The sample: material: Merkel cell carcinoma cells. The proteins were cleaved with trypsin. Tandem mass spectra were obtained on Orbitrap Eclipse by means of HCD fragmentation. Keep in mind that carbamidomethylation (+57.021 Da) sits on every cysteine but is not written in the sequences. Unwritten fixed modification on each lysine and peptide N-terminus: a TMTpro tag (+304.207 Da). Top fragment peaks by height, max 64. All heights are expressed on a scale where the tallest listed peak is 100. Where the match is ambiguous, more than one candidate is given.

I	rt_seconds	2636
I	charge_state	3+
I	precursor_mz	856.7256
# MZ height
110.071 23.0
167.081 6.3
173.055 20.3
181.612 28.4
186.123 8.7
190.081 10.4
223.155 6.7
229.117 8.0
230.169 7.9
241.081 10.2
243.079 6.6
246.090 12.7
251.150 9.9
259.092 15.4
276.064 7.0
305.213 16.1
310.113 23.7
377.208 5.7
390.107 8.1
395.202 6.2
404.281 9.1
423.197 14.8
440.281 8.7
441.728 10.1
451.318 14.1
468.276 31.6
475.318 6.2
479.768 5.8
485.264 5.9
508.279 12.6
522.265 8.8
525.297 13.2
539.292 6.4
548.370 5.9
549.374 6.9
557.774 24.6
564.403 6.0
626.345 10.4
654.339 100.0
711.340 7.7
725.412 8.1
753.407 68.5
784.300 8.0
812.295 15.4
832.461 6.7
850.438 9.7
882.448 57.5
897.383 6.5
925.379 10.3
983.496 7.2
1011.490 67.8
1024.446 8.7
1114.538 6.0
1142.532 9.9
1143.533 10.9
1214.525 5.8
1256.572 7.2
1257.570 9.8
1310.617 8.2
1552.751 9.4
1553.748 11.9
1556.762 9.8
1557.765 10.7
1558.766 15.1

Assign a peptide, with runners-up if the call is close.
YGEVEEMNVCDNLGDHLVGN 0.99

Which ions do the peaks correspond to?
| m/z | ion |
|---|---|
| 654.339 | b3 |
| 753.407 | b4 |
| 1011.490 | b6 |
| 882.448 | b5 |
| 468.276 | b1 |
| 310.113 | internal GDH |
| 110.071 | imm(H) |
| 173.055 | y2-NH3 |
| 305.213 | tag ion |
| 259.092 | internal EE |
| 423.197 | internal LGDH |
| 525.297 | b2 |
| 246.090 | internal MN |
| 1143.533 | b7 M+1 |
| 190.081 | y2 |
| 626.345 | a3 |
| 241.081 | internal EE-H2O |
| 1142.532 | b7 |
| 251.150 | internal HL |
| 1257.570 | b8 M+1 |
| 522.265 | y5-NH3 |
| 440.281 | a1 |
| 390.107 | internal CDN |
| 725.412 | a4 |
| 229.117 | internal EV |
| 711.340 | y7 |
| 983.496 | a6 |
| 1256.572 | b8 |
| 276.064 | internal CD |
| 223.155 | internal HL-CO |
| 539.292 | y5 |
| 1114.538 | a7 |

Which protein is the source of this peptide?
Splicing factor U2AF 35 kDa subunit (U2AF1, Q01081), residues 93 to 112.

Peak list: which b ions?
b1, b2, b3, b4, b5, b6, b7 and b8.

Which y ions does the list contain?
y2, y5 and y7.